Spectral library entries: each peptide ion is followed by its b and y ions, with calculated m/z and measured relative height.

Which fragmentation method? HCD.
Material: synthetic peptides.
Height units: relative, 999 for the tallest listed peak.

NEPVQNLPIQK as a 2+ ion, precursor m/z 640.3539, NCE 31
147.113 260 y1
244.093 330 b2
275.171 160 y2
341.146 100 b3
388.255 50 y3
440.214 30 b4
485.308 999 y4
518.811 839 y9(2+)
598.392 140 y5
712.435 210 y6
795.400 40 b7
840.494 500 y7
939.562 160 y8
1036.615 739 y9

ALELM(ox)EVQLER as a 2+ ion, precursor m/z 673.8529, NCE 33
175.119 310 y1
185.128 999 b2
304.162 190 y2
314.171 589 b3
417.246 320 y3
427.255 80 b4
460.729 110 y7(2+)
517.271 120 y8(2+)
545.304 639 y4
574.291 40 b5
581.792 20 y9(2+)
638.334 20 y10(2+)
644.373 470 y5
703.333 30 b6
773.415 849 y6
802.401 20 b7
920.451 639 y7
1033.535 380 y8
1162.577 270 y9
1172.587 10 b10

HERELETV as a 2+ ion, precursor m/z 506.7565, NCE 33
110.071 589 imm H
118.086 240 y1
219.134 430 y2
267.109 130 b2
276.630 160 b4(2+)
333.172 270 b5(2+)
348.177 20 y3
397.693 999 b6(2+)
423.210 40 b3
448.217 619 b7(2+)
552.253 130 b4
665.337 220 b5
746.404 200 y6
794.379 779 b6
875.447 480 y7
895.427 150 b7

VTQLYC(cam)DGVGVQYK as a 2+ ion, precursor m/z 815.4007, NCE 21
147.113 90 y1
201.123 80 b2
310.176 280 y2
329.182 400 b3
438.235 420 y3
442.266 500 b4
537.303 110 y4
594.325 589 y5
605.329 300 b5
651.313 30 y11(2+)
693.393 40 y6
715.343 629 y12(2+)
750.414 280 y7
765.360 90 b6
765.867 170 y13(2+)
865.441 240 y8
880.387 130 b7
937.408 80 b8
1025.472 809 y9
1036.477 300 b9
1093.498 40 b10
1188.535 999 y10
1192.567 220 b11
1301.620 390 y11
1320.625 100 b12
1483.689 30 b13

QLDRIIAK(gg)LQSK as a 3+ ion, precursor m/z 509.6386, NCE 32
147.113 410 y1
234.145 539 y2
242.150 130 b2
313.685 80 b5(2+)
359.216 50 y5(2+)
362.203 290 y3
394.735 170 y6(2+)
451.277 70 y7(2+)
475.287 699 y4
513.278 80 b4
585.870 180 y9(2+)
626.362 250 b5
643.383 819 y10(2+)
690.902 110 b11(2+)
699.925 470 y11(2+)
717.425 460 y5
739.446 110 b6
788.462 999 y6
810.483 400 b7
901.547 110 y7